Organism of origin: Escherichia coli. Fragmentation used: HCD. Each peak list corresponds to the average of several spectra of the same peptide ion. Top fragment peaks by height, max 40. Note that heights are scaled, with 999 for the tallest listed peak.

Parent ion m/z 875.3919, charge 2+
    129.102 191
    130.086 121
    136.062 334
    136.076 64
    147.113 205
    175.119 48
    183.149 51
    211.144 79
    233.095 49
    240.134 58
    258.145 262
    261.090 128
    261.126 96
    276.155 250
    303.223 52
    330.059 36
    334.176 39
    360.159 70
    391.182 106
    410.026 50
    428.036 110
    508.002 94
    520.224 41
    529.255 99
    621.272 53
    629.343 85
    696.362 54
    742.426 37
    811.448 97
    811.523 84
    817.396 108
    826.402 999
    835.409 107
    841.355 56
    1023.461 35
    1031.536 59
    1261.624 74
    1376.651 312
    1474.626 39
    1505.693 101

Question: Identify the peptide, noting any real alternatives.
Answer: MEVIRLS[Phospho]GYTEDEK (high)

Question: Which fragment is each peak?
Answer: 129.10 y_1-H2O, 130.09 y_1-NH3, 136.08 imm Y, 147.11 y_1, 233.10 a_2, 258.15 y_2-H2O, 261.09 b_2, 276.16 y_2, 360.16 b_3, 391.18 y_3, 520.22 y_4, 621.27 y_5, 629.34 b_5, 696.36 y_12-H3PO4 2+, 742.43 b_6, 811.45 b_7-H3PO4, 826.40 p-H3PO4 2+, 841.36 y_7, 1023.46 y_9-H3PO4, 1031.54 b_9-H3PO4, 1261.62 b_11-H3PO4, 1376.65 b_12-H3PO4, 1474.63 b_12, 1505.69 b_13-H3PO4